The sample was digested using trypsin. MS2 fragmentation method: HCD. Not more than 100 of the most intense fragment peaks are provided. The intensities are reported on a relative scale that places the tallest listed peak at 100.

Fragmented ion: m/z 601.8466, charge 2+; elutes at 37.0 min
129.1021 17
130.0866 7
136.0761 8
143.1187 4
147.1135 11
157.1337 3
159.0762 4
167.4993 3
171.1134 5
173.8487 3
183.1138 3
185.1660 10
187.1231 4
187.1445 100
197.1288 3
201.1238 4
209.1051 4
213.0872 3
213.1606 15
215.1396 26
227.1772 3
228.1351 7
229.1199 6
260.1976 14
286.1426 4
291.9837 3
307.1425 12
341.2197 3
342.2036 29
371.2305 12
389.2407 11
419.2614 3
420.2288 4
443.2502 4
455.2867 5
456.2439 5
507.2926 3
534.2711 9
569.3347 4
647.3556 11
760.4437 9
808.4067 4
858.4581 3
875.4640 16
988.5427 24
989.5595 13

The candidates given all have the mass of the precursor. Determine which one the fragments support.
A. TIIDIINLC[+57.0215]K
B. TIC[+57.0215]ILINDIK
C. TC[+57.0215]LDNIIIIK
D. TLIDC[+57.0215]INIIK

TIIDIINLC[+57.0215]K, listed as A. Matched fragment ions of the b and y series: 10 for A, 4 for B, 2 for C and 7 for D.

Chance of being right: 99%
Matched peaks:
- y1-H2O, 129.10
- y1-NH3, 130.09
- y1, 147.11
- a2, 187.14
- b2-H2O, 197.13
- int(ID-CO), 201.12
- b2, 215.14
- int(II), 227.18
- int(IN), 228.14
- int(ID), 229.12
- y2, 307.14
- int(IIN), 341.22
- int(IID), 342.20
- y3, 420.23
- b4, 443.25
- int(IIDI), 455.29
- int(DIIN), 456.24
- y4, 534.27
- y5, 647.36
- y6, 760.44
- y7, 875.46
- y8, 988.54